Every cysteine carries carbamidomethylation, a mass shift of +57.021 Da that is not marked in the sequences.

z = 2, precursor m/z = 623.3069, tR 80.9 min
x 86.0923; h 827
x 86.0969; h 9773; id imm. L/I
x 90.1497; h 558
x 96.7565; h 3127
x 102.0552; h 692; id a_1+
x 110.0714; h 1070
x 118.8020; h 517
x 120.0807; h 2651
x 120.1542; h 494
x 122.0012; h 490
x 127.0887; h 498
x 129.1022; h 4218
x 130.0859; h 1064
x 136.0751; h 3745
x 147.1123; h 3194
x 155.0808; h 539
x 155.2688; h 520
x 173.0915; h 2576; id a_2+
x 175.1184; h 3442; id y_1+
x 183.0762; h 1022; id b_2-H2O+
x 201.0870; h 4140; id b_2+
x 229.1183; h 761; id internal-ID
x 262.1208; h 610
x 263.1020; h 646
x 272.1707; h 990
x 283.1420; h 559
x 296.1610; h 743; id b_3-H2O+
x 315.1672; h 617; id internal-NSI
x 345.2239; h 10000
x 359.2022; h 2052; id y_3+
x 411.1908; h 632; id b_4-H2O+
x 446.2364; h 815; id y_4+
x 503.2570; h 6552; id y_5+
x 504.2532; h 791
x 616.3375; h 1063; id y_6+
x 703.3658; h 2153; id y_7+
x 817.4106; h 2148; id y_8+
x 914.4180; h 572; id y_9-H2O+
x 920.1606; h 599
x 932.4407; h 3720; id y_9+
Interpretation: EAIDNSIGSPSR (very strong)
PTMs: none; Elemental formula: C50H84N16O21; Monoisotopic mass: 1244.5997 Da; Error: -0.4 ppm; Share of listed intensity explained: 54%; Bonds covered: 9 of 11; Protein: Outer dynein arm-docking complex subunit 4 (TRIADDRAFT_30804, B3S849); Location: 133-144; Residues the ladder does not order: E1-A2, P10-S11

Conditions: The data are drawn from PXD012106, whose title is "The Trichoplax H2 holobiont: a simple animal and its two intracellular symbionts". The origin of the sample is Trichoplax sp. H2. Experimental condition: material: whole animals. Digestion: trypsin. For these measurements the instrument was Q Exactive and fragmentation was done by HCD.